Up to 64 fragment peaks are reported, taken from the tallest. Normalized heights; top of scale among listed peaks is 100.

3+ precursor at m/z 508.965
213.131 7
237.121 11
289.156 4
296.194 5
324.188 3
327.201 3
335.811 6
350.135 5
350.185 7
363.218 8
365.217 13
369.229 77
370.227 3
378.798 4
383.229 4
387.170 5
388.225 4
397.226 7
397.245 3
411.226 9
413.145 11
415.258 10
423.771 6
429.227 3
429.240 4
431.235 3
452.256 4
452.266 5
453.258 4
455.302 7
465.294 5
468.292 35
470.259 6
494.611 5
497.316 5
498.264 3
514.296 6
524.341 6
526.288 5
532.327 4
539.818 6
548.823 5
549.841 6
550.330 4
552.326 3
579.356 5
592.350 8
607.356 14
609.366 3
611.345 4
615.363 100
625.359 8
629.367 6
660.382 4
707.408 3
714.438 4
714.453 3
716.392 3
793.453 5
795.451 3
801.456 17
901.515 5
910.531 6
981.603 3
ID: EVLSPVVSVFVPPR 99%
Modified residues: none
Molecular formula: C72H117N17O19
Monoisotopic mass: 1523.8712 Da
Intensity explained: 58%
Cleavages seen: 9 of 13
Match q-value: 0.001
Precursor neutral mass: 1523.873 Da
Peptide ends: one end was not made by the enzyme
Identified fragments: [(324.188, "b3-H2O"), (369.229, "y3"), (383.229, "int. SPVV"), (397.245, "int. VLSP"), (411.226, "b4-H2O"), (429.240, "b4"), (468.292, "y4"), (526.288, "b5"), (539.818, "y10-H2O^2"), (548.823, "y10^2"), (592.350, "y11^2"), (607.356, "b6-H2O"), (615.363, "y5"), (625.359, "b6"), (629.367, "int. PVVSVF"), (714.438, "y6"), (793.453, "b8-H2O"), (801.456, "y7"), (910.531, "b9"), (981.603, "y9-H2O")]

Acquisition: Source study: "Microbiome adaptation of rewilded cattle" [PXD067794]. Sample organism: Bos taurus. Sample conditions: material: feces; setting: rewilded free-ranging herd, forest and coastal foraging; extract: microbial cell protein, in-gel tryptic digest. Proteins were proteolysed with trypsin. Instrument for these spectra: timsTOF Pro.